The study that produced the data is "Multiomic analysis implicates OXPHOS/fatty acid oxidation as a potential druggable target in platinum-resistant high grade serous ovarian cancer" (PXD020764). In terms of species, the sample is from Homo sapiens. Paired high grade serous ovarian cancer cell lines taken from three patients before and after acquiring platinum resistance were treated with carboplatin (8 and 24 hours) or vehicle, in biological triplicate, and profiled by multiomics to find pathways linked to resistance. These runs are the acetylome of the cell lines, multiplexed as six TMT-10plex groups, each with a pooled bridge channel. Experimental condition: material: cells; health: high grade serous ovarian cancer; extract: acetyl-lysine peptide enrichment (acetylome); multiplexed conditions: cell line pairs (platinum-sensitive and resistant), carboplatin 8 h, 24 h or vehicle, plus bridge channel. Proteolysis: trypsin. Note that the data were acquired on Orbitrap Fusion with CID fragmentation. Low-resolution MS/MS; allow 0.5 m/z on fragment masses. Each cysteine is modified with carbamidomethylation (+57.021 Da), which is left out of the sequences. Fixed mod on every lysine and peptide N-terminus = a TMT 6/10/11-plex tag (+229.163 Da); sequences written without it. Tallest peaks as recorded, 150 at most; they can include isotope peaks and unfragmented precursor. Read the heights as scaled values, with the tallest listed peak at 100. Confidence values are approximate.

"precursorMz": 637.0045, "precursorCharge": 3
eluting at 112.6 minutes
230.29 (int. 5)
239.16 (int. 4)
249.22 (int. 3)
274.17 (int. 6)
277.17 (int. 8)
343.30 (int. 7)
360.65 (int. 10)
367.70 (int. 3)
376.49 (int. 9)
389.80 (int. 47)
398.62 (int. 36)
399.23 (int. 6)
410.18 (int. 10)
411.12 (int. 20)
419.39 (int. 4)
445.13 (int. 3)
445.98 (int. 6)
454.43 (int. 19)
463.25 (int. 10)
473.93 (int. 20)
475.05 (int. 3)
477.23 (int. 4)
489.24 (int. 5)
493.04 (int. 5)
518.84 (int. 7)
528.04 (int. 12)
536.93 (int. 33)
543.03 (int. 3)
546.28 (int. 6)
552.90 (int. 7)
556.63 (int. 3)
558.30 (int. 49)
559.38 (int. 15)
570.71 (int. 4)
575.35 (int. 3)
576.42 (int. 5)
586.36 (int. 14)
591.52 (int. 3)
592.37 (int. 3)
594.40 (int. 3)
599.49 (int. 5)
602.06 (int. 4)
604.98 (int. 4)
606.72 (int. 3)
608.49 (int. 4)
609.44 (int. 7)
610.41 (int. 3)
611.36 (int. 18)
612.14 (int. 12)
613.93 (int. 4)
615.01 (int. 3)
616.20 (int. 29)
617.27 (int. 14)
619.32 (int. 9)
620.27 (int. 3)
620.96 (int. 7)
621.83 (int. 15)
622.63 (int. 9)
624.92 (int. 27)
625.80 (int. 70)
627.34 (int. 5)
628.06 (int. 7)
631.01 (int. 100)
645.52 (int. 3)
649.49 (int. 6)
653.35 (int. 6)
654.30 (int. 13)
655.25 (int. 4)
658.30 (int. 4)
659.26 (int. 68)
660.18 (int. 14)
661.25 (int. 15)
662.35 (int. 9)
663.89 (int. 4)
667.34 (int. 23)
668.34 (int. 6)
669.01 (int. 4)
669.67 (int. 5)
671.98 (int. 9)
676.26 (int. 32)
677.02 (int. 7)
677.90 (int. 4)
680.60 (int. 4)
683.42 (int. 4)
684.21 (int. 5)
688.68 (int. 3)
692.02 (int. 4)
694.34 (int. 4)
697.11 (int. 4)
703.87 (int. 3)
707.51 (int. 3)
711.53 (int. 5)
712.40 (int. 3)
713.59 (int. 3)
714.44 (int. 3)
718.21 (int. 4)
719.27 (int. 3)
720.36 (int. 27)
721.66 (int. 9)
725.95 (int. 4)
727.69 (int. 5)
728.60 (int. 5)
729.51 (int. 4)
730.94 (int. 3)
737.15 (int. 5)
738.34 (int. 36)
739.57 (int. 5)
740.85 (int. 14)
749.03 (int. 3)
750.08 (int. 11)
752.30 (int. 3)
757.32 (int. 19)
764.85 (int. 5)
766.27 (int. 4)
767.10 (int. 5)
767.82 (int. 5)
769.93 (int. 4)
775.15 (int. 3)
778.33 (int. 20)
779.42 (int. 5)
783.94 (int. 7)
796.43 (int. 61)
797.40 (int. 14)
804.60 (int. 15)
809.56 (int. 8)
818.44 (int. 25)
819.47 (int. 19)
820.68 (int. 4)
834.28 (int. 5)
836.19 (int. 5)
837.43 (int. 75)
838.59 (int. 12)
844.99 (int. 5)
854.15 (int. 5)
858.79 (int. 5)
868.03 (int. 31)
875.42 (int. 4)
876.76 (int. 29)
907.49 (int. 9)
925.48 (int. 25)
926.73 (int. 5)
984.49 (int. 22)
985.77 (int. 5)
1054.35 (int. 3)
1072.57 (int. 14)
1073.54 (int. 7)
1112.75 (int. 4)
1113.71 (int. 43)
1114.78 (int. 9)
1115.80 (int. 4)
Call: IMYTVFEHTFHVR (confidence 99%)
Matched intensity: 53%; Backbone bonds with an ion: 10 of 12; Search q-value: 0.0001; Protein: Glycine--tRNA ligase (GARS1, P41250); Species: Homo sapiens; Observed mass: 1907.992 Da; Order not shown by the fragments: M2-T4
What each peak is: 274.17 (y2) | 343.30 (b1) | 398.62 (y6++) | 411.12 (y3) | 463.25 (y7++) | 536.93 (y8++) | 558.30 (y4) | 559.38 (y4 isotope) | 586.36 (y9++) | 619.32 (b3-H2O) | 620.27 (b3-H2O isotope) | 625.80 (b8++) | 631.01 (precursor-H2O+++) | 659.26 (y5) | 660.18 (y5 isotope) | 667.34 (b9-H2O++) | 676.26 (b9++) | 720.36 (b4-H2O) | 738.34 (b4) | 740.85 (b10-H2O++) | 750.08 (b10++) | 796.43 (y6) | 797.40 (y6 isotope) | 818.44 (b11++) | 837.43 (b5) | 838.59 (b5 isotope) | 868.03 (b12++) | 925.48 (y7) | 984.49 (b6) | 1072.57 (y8) | 1073.54 (y8 isotope) | 1113.71 (b7) | 1114.78 (b7 isotope)